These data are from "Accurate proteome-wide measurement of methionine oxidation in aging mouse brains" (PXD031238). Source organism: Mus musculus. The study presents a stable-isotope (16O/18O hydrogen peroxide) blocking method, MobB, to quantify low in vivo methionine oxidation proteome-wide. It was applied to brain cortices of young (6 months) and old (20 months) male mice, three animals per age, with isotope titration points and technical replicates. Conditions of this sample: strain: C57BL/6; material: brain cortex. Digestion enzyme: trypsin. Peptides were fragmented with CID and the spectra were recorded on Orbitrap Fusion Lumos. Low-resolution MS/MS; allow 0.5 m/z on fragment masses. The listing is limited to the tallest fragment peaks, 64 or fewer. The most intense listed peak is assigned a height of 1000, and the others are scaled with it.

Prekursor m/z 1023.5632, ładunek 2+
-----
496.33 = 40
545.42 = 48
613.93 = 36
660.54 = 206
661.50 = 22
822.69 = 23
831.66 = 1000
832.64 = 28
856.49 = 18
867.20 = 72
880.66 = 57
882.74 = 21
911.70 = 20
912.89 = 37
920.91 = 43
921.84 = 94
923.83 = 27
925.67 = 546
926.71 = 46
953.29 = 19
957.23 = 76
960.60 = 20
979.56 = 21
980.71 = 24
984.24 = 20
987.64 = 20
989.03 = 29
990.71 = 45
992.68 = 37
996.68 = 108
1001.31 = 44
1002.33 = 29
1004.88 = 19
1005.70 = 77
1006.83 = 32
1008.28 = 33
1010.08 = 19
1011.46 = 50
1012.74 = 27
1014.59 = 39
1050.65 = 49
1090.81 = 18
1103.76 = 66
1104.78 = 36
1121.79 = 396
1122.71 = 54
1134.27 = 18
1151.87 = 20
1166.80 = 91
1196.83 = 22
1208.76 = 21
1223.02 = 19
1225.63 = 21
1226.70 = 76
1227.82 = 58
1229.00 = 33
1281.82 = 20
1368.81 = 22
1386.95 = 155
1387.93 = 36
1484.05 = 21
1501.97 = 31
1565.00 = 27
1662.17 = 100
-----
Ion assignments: 660.54 is y6, 925.67 is y9 +PPA, 996.68 is y10 +A, 1166.80 is y12 +GL, 1281.82 is y13 +N[Deamidated], 1565.00 is y15 +PW, 1662.17 is y16 +P, 831.66 is y16(2+), 867.20 is y17(2+) +A, 923.83 is y18(2+) +L, 880.66 is b8, 1050.65 is b10 +GL, 1121.79 is b11 +A, 1386.95 is b14 +PPA, 1484.05 is b15 +P, 545.42 is y5-18, 1103.76 is b11-18, 1368.81 is b14-18, 661.50 is y6 13C, 926.71 is y9 13C, 1122.71 is b11 13C, 1387.93 is b14 13C
Peptide: VTLAPPWN[Deamidated]GLAPPAPPPPPR
Conf.: firm
Other contenders: none
Modified residues: deamidation on N8
Bonds covered: 10 of 19
Order not shown by the fragments: V1-T2, P6-W7, G9-L10, P12-A14, P16-R20